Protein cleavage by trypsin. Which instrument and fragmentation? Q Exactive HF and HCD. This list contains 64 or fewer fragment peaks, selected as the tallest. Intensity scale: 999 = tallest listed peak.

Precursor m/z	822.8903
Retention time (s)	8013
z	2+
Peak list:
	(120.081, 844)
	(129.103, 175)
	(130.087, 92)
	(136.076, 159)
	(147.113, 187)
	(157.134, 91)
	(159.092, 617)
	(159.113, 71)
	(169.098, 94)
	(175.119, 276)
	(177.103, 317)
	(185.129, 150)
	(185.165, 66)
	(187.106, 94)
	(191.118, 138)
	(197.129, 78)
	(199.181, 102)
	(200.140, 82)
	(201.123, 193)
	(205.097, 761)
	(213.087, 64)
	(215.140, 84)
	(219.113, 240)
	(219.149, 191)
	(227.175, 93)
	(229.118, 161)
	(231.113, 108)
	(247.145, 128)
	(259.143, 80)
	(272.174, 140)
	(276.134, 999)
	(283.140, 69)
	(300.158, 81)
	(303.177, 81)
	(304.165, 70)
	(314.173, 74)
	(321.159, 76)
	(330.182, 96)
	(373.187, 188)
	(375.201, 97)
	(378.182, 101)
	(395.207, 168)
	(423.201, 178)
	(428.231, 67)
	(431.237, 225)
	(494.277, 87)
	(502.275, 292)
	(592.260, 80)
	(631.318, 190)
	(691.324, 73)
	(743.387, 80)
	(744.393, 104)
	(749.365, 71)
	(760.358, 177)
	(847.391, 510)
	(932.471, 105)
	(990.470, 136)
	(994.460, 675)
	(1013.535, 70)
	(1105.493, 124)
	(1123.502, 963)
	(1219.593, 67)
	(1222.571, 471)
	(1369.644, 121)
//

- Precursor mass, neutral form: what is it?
  The expression (m/z − 1.00728) × 2 evaluates to 1643.766 Da.

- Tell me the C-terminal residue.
  Arginine (R)

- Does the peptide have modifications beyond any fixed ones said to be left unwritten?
  No modifications to list.

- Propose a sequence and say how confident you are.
  GFAFVEFSEEAGAQR, 0.99

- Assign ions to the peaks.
    120.081 imm F
  175.119 y1
  177.103 a2
  191.118 internal FA-CO
  201.123 internal VE-CO
  205.097 b2
  219.113 internal FA
  219.149 internal FV-CO
  229.118 internal VE
  247.145 internal FV
  276.134 b3
  303.177 y2
  395.207 a4
  423.201 b4
  431.237 y4
  502.275 y5
  631.318 y6
  760.358 y7
  847.391 y8
  994.460 y9
  1105.493 y10-H2O
  1123.502 y10
  1222.571 y11
  1369.644 y12

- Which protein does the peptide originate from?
  RRM domain-containing protein (CELE_R06C1.4, O62337, Caenorhabditis elegans), residues 48 to 62.